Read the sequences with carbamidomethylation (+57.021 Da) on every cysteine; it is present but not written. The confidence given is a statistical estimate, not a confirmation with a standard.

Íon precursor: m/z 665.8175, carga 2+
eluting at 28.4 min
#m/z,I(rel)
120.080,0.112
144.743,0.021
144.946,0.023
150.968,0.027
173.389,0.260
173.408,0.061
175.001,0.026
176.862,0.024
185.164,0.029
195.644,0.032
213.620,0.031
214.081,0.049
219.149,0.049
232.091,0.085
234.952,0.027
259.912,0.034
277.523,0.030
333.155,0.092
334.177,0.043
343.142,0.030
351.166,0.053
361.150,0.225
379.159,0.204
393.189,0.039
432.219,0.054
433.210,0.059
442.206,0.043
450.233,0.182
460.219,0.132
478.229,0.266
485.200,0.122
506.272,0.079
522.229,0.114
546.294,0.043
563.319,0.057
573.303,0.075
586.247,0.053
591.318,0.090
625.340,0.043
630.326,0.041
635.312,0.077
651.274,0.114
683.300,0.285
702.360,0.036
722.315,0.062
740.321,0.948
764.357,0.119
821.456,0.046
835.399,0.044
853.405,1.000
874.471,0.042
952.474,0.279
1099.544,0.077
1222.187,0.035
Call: SGSFVLGPTHEEA, probability 0.99
Cleavages seen: 7 of 12
From protein: Proline--tRNA ligase (proS, A0A0D8FWE4)
Species: Ferrimicrobium acidiphilum
Precursor neutral mass: 1329.620 Da
Termini: one end was not made by the enzyme
Residues the ladder does not order: S1-S3, H10-A13
Peak identities:
120.080 → imm. F
214.081 → b3-H2O
232.091 → b3
334.177 → int(SFV)
351.166 → a4
361.150 → b4-H2O
379.159 → b4
393.189 → int(GPTH)
450.233 → a5
460.219 → b5-H2O
478.229 → b5
485.200 → y4
563.319 → a6
573.303 → b6-H2O
586.247 → y5
591.318 → b6
630.326 → b7-H2O
683.300 → y6
722.315 → y7-H2O
740.321 → y7
835.399 → y8-H2O
853.405 → y8
952.474 → y9
1099.544 → y10

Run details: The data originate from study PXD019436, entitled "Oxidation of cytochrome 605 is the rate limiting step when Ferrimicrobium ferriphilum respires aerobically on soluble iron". The sample comes from Ferrimicrobium acidiphilum DSM 19497. Sample details: run type: fraction series; strain: DSM 19497; material: cells; fraction: basic reverse phase fraction 06. The enzyme used for digestion was trypsin. Run on Orbitrap Fusion, fragmented with HCD.